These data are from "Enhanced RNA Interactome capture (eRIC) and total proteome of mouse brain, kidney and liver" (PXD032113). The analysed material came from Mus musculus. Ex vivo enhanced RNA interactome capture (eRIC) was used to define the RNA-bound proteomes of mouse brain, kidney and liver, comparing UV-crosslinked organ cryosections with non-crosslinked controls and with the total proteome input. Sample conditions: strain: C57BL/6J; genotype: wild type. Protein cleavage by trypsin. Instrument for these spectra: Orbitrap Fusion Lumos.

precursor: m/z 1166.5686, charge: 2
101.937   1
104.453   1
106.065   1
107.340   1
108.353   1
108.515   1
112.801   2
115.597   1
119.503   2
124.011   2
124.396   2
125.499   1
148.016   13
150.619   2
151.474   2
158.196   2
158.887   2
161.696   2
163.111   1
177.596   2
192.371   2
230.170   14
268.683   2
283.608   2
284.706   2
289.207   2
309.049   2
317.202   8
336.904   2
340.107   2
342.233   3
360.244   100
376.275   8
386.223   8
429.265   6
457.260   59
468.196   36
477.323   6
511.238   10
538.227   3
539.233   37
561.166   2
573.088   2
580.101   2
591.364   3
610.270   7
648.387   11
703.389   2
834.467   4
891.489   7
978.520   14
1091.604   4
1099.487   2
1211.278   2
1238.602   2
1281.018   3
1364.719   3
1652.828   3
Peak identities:
y1 376.28
y2 477.32
y3 591.36
y4 648.39
y5 834.47
y6 891.49
y7 978.52
y8 1091.60
y10 1364.72
b1 317.20
b2 468.20
b3 539.23
b4 610.27
a1 289.21
a3 511.24
cleaved tag 230.17
Call: [TMT6plex]-SC[Trioxidation]AAAGTEC[Carbamidomethyl]LISGWGNTK[TMT6plex]
Reliability: strong, 90%
Modifications: a TMT 6/10/11-plex tag on the N-terminus, trioxidation on C2, carbamidomethylation on C9 and a TMT 6/10/11-plex tag on K18 | Precursor error: -0.6 ppm | Matched intensity: 40% | Backbone bonds with an ion: 13 of 17 | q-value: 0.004 | From protein: Trypsin (P00761)